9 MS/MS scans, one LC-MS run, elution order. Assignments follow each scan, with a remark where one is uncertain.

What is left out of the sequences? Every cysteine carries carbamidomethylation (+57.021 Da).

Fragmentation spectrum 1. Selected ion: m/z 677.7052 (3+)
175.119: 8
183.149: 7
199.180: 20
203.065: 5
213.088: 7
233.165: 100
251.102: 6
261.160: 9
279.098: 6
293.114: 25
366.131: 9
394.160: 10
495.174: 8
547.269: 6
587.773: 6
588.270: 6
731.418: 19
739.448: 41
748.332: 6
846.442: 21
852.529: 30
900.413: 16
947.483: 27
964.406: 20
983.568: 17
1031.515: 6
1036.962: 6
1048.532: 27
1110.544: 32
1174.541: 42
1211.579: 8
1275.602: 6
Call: IINRLELMTTDSNNLKR, 90%
Share of listed intensity explained: 38%; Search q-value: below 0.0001; From protein: DUF1797 family protein (SMU_564, Q8DVC8); Stretches of unproven order: I1-E6, S12-K16
Interpreted peaks: y(1) +R = 175.12; y(6) = 731.42; y(7) +D = 846.44; y(8) +T = 947.48; y(9) +T = 1048.53; b(6) = 739.45; b(7) +L = 852.53; b(8) +M = 983.57; y(9)-NH3 = 1031.52; a(2) = 199.18

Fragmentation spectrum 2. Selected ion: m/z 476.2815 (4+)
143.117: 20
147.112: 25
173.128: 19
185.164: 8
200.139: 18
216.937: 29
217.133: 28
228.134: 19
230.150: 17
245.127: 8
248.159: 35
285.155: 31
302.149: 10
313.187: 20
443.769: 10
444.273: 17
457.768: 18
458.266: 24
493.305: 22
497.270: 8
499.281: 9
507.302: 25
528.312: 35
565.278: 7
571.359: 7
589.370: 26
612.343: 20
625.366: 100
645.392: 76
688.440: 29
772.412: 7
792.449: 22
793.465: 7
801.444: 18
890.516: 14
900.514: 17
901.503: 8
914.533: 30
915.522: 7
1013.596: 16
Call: IKNKTESLVPFGLNITK, 90%
Share of listed intensity explained: 35%; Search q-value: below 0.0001; From protein: Glycerol-3-phosphate acyltransferase (plsY, P59255); Stretches of unproven order: I1-S7, P10-F11, G12-I15
Interpreted peaks: y(1) +K = 147.11; y(2) +T = 248.16; y(6) = 645.39; b(7) = 801.44; b(8) +L = 914.53; b(8)++ = 457.77; b(9) +V = 1013.60; b(9)++ = 507.30; y(2)-H2O = 230.15; GLN internal = 285.16; PFG internal = 302.15
Looks chimeric with: TKVIFVIPPVNAK/3 at m/z 475.97, with y(5) = 528.31; b(5) = 589.37; y(6) = 625.37; b(6) = 688.44

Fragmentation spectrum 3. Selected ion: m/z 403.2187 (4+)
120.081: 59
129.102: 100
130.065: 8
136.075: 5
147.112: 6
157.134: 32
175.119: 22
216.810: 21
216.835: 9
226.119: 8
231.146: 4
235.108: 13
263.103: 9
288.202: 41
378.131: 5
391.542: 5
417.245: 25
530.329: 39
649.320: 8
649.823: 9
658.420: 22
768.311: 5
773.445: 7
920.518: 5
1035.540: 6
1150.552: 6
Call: AIKFDDFDKLEIR, 99%
Share of listed intensity explained: 63%; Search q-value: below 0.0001; From protein: Methionine--tRNA ligase (metG, A0AAX1K2M5); Stretches of unproven order: A1-K3
Interpreted peaks: y(1) +R = 175.12; y(2) +I = 288.20; y(3) +E = 417.25; y(4) +L = 530.33; y(5) +K = 658.42; y(6) +D = 773.45; y(7) +F = 920.52; y(8) +D = 1035.54; y(9) +D = 1150.55; y(10)++ +F = 649.32; a(2) = 157.13; FD-CO internal = 235.11; FD internal = 263.10; Imm-F = 120.08; y(10)++ isotope = 649.82

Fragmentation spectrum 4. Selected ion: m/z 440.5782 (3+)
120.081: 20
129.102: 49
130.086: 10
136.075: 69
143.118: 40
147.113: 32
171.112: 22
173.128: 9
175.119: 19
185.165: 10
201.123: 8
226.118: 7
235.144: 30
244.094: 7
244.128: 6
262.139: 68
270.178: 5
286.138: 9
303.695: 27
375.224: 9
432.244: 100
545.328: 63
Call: YVGLDGAVIGIDK, 90%
Share of listed intensity explained: 84%; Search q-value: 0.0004; From protein: Transketolase (tkt, A0AAX1K0X2); Stretches of unproven order: Y1-V8
Interpreted peaks: y(1) +K = 147.11; y(2) +D = 262.14; y(3) +I = 375.22; y(4) +G = 432.24; y(5) +I = 545.33; y(1)-H2O = 129.10; y(1)-NH3 = 130.09; y(2)-H2O = 244.13; a(2) = 235.14; GL-CO internal = 143.12; GL internal = 171.11; DGA internal = 244.09; VGL internal = 270.18; GLD internal = 286.14; Imm-Y = 136.08

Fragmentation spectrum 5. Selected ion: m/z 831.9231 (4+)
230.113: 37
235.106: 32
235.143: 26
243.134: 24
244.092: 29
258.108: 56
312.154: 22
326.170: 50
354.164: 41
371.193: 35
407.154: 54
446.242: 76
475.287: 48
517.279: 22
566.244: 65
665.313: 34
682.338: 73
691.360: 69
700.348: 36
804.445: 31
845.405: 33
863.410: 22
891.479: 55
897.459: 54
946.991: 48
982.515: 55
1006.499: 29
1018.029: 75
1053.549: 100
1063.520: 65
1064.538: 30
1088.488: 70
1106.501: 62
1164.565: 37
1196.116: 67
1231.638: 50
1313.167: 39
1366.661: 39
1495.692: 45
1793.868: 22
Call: QEIETVYAGDIAAAVGLKETTTGDSLTDEKAK, 99%
Share of listed intensity explained: 85%; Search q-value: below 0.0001; From protein: Elongation factor G (fusA, Q8DVV4); Stretches of unproven order: Q1-E2, E4-V6, G9-D10, G16-K18, T27-D28, E29-K32
Interpreted peaks: y(4) = 475.29; y(6) +TD = 691.36; y(7) +L = 804.45; y(8) +S = 891.48; y(8)++ = 446.24; y(9) +D = 1006.50; y(10) +G = 1063.52; y(11) +T = 1164.57; y(13) +TT = 1366.66; y(14) +E = 1495.69; y(17)++ +GLK = 897.46; y(18)++ +V = 946.99; y(19)++ +A = 982.52; y(20)++ +A = 1018.03; y(21)++ +A = 1053.55; y(24)++ +GDI = 1196.12; y(25)++ +A = 1231.64; y(26)++ +Y = 1313.17; b(2) +QE = 258.11; b(3) +I = 371.19; b(6) +ETV = 700.35; b(7) +Y = 863.41; b(10) +AGD = 1106.50; b(3)-NH3 = 354.16; b(6)-H2O = 682.34; b(7)-H2O = 845.41; b(10)-H2O = 1088.49; a(2) = 230.11; YA internal = 235.11; EI internal = 243.13; AGD internal = 244.09; YAGD internal = 407.15

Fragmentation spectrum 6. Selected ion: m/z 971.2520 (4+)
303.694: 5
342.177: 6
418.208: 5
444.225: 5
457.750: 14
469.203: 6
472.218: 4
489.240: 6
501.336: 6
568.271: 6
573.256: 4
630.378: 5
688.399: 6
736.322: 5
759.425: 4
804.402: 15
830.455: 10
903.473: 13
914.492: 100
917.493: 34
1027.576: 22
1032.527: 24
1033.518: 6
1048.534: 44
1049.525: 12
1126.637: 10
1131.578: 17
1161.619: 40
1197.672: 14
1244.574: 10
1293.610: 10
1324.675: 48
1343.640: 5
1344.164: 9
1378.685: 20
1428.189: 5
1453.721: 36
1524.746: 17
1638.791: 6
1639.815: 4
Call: KISTSASEVEVTSDESTIEQIDHVVAVLPENQVLSK, 90%
Share of listed intensity explained: 50%; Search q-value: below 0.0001; From protein: YbbR-like domain-containing protein (SMU_1427c, Q8DTC5); Stretches of unproven order: K1-E8, T12-V24, P29-E30, N31-K36
Interpreted peaks: y(6) = 688.40; y(8) +PE = 914.49; y(8)++ = 457.75; y(9) +L = 1027.58; y(10) +V = 1126.64; y(11) +A = 1197.67; b(8) = 804.40; b(9) +V = 903.47; b(10) +E = 1032.53; b(11) +V = 1131.58; b(24)++ = 1293.61; b(26)++ +VA = 1378.69; b(27)++ +V = 1428.19; y(30)-H2O++ = 1638.79; b(29)-NH3++ = 1524.75; NQV internal = 342.18; PENQ internal = 469.20; PENQV internal = 568.27

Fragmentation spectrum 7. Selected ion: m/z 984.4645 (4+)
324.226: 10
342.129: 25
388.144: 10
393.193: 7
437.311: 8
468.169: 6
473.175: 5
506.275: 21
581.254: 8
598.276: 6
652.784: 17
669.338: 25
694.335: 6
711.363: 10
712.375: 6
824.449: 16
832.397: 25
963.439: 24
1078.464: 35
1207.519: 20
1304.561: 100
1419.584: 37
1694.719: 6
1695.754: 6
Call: SDANPILLIDENEVTAGHAASIGQVDPEDMYYLMSR, 90%
Share of listed intensity explained: 95%; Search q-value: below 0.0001; From protein: Fe-S cluster assembly protein SufD (sufD, A0AAX1K0Z8); Stretches of unproven order: S1-N4, P5-I6, I9-V25, M34-R36
Interpreted peaks: y(3) +MSR = 393.19; y(4) +L = 506.28; y(5) +Y = 669.34; y(6) +Y = 832.40; y(7) +M = 963.44; y(8) +D = 1078.46; y(9) +E = 1207.52; y(10) +P = 1304.56; y(10)++ = 652.78; y(11) +D = 1419.58; b(4) = 388.14; b(6) +PI = 598.28; b(7) +L = 711.36; b(8) +L = 824.45; b(5)-NH3 = 468.17; b(6)-NH3 = 581.25; b(7)-NH3 = 694.34; PIL internal = 324.23; DPE internal = 342.13; PILL internal = 437.31

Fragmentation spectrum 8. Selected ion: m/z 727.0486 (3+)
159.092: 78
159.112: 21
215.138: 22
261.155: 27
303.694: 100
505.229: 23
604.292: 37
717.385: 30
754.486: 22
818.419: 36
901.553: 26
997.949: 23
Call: KTIVQAIFEEAMTLVDENK, 90%
Share of listed intensity explained: 50%; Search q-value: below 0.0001; From protein: Single-stranded-DNA-specific exonuclease RecJ (recJ, A0AAX1K3K9); Stretches of unproven order: K1-I7, E9-M12, D16-E17, N18-K19
Interpreted peaks: y(2) +NK = 261.16; y(4) +DE = 505.23; y(5) +V = 604.29; y(6) +L = 717.39; y(7) +T = 818.42; b(7) = 754.49; b(8) +F = 901.55; TI internal = 215.14

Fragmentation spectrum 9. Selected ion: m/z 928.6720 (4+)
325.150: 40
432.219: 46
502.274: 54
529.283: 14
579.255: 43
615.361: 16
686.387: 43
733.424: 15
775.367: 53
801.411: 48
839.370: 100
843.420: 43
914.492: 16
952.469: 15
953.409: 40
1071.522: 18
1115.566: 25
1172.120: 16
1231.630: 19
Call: EVNAESALKEVTDMFVTLFENM(ox)EDNPYM(ox)QER, 45%; alternatively EVNAESALKEVTDM(ox)FVTLFENMEDNPYM(ox)QER, 15%
The doubt is over which residue is modified.
Interpreted peaks for the leading candidate: y(3) +QER = 432.22; y(4) +M(ox) = 579.26; y(6) +PY = 839.37; y(7) +N = 953.41; b(10) = 1071.52; y(6)-CH4SO = 775.37; b(3)-H2O = 325.15

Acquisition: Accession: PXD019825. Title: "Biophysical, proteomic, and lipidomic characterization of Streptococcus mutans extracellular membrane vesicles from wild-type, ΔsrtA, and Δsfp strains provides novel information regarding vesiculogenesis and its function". Organism(s): Streptococcus mutans serotype C. Sample details: material: cytoplasmic membrane; medium: Terleckyj defined medium; genotype: srtA deletion. Enzyme used for proteolysis: trypsin. Data acquired on Q Exactive HF.